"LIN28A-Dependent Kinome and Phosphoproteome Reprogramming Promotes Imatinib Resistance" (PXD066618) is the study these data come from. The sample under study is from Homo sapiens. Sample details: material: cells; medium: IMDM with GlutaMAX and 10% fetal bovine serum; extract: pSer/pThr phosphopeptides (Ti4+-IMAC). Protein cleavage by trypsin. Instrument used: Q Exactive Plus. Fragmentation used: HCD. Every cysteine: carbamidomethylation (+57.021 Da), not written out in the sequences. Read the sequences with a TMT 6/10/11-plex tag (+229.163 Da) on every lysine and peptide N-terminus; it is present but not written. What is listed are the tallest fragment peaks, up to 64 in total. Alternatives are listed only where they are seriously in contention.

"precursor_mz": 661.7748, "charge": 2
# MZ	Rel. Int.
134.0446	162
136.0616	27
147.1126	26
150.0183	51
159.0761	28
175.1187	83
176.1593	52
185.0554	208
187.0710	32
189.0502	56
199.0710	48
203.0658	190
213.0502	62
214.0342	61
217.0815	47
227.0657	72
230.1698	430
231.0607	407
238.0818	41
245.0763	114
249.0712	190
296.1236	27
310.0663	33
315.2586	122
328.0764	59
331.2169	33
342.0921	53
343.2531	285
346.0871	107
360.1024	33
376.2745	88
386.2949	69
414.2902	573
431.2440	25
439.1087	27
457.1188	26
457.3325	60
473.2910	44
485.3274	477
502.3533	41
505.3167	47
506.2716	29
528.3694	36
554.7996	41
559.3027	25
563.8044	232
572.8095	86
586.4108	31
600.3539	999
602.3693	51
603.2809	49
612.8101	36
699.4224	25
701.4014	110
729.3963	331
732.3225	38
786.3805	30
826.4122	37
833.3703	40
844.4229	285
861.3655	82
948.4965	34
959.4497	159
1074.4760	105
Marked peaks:
y1 +D 134.0446
y2 +D 249.0712
b1 +L 343.2531
b2 +A 414.2902
b3 +A 485.3274
b4 +D 600.3539
b5 +E 729.3963
b6 +D 844.4229
b7 +D 959.4497
b8 +D 1074.4760
y2-H2O 231.0607
y3-H2O 346.0871
b6-H2O 826.4122
a1 315.2586
a2 386.2949
a3 457.3325
a5 701.4014
int. AD-CO 159.0761
int. AD 187.0710
int. DE-CO 217.0815
int. DE-H2O 227.0657
int. DE 245.0763
int. DED-H2O 342.0921
int. DED 360.1024
cleaved tag 230.1698
Best match: LAADEDDDDD, 99%
PTMs: only the fixed ones | Matched intensity: 70% | Protein match: Nucleophosmin (NPM1, P06748) | Residues: 158-167 | Order not shown by the fragments: none